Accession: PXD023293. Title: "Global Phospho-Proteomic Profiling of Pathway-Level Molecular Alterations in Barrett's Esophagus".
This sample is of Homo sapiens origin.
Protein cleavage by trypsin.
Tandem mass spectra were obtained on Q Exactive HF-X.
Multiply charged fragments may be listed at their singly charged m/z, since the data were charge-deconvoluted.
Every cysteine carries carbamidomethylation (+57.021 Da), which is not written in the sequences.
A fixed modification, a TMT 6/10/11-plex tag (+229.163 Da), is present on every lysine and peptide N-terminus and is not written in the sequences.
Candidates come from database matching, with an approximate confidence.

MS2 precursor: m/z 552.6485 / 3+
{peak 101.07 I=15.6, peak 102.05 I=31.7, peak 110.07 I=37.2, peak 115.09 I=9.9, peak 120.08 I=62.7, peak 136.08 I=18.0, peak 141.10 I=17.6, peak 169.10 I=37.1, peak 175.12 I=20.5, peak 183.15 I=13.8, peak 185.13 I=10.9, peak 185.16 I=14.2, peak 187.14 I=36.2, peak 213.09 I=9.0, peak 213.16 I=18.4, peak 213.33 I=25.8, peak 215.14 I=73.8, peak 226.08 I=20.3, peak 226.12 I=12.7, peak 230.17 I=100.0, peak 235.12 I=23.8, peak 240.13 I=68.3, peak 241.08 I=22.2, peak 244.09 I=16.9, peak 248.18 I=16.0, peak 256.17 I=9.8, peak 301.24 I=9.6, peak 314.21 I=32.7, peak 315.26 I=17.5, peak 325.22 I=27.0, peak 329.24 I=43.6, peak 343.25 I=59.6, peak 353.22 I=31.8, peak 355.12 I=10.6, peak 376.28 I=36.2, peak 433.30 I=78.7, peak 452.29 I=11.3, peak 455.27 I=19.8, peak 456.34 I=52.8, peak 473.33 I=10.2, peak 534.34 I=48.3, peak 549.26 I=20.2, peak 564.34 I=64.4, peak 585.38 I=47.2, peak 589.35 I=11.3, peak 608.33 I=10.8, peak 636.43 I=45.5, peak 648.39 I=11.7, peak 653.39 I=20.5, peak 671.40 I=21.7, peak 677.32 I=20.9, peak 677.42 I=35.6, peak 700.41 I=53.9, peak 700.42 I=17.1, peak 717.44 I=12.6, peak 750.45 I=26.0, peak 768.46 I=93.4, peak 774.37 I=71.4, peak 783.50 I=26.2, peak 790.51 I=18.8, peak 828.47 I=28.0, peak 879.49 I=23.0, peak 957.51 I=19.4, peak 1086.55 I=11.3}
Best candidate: VPPLFVPQGTSER
Conf.: 0.99
Lower-ranked matches: none
Modified residues: only the fixed ones
Calculated mass: 1654.9245 Da
Precursor mass error: -0.5 ppm
Explained intensity: 26%
Bond coverage: 7 of 12
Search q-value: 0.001
From protein: Protein mono-ADP-ribosyltransferase PARP12 (PARP12, Q9H0J9)
Protein positions: 243-255
Species: Homo sapiens
Order not shown by the fragments: P2-L4, G9-E12
Peaks accounted for: 175.12 y1 +R | 549.26 y5 | 677.32 y6 +Q | 774.37 y7 +P | 329.24 b1 +V | 636.43 b4 +PPL | 783.50 b5 +F | 301.24 a1 | 828.47 precursor++ | 101.07 imm. Q | 102.05 imm. E | 120.08 imm. F | 230.17 cleaved tag